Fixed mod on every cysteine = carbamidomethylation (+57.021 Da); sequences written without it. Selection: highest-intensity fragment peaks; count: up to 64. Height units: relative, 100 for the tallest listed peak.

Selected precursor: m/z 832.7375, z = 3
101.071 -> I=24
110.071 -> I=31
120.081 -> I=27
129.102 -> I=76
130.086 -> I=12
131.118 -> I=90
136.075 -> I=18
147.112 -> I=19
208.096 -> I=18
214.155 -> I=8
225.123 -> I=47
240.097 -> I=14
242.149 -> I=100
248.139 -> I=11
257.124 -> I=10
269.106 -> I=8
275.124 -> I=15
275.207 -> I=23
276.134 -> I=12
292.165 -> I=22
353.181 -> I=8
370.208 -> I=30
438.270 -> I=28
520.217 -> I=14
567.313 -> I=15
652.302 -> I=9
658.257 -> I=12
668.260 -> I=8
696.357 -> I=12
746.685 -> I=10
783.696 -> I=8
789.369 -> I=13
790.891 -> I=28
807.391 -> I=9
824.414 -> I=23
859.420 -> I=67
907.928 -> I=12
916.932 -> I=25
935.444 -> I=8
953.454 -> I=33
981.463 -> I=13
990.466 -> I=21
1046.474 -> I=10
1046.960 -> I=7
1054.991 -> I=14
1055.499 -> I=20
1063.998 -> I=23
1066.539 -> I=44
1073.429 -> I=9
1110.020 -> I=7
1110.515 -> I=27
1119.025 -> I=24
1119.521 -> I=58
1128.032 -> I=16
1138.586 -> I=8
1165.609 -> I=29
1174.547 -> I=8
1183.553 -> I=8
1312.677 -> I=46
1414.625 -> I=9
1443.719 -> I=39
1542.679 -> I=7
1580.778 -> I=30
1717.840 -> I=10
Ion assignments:
m/z 147.112: y1 +K
m/z 275.207: y2 +K
m/z 438.270: y3 +Y
m/z 567.313: y4 +E
m/z 696.357: y5 +E
m/z 824.414: y6 +Q
m/z 953.454: y7 +E
m/z 1066.539: y8 +L
m/z 1165.609: y9 +V
m/z 1312.677: y10 +F
m/z 1443.719: y11 +M
m/z 1580.778: y12 +H
m/z 790.891: y12++
m/z 1717.840: y13 +H
m/z 859.420: y13++
m/z 916.932: y14++ +N[+0.9840]
m/z 990.466: y15++ +F
m/z 1063.998: y16++ +F
m/z 1128.032: y17++ +Q
m/z 242.149: b2 +LQ
m/z 370.208: b3 +Q
m/z 129.102: y1-H2O
m/z 130.086: y1-NH3
m/z 807.391: y6-NH3
m/z 935.444: y7-H2O
m/z 907.928: y14-H2O++
m/z 981.463: y15-H2O++
m/z 1054.991: y16-H2O++
m/z 1119.025: y17-H2O++
m/z 1119.521: y17-NH3++
m/z 1183.553: y18-NH3++
m/z 225.123: b2-NH3
m/z 353.181: b3-NH3
m/z 214.155: a2
m/z 248.139: internal-QF-CO
m/z 257.124: internal-QQ
m/z 269.106: internal-HM
m/z 275.124: internal-HH
m/z 276.134: internal-QF
m/z 292.165: internal-YK
m/z 101.071: imm Q
m/z 110.071: imm H
m/z 120.081: imm F
m/z 136.075: imm Y
m/z 1055.499: y16-H2O++ 13C
Sequences that fit:
1. LQQFFN[+0.9840]HHMFVLEQEEYKK	very strong
Calculated mass: 2495.1944 Da

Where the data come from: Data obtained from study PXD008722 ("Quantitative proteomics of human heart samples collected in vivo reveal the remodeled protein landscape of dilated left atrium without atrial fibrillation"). Organism: Homo sapiens. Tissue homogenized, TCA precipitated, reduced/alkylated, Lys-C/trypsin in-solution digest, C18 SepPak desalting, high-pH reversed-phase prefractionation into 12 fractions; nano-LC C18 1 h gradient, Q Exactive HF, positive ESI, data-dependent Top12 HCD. Recorded for this sample: material: right atrium biopsy; clinical group: mitral valve regurgitation; fraction: 2. The peptides come from proteins digested with trypsin. The spectra were recorded with HCD fragmentation.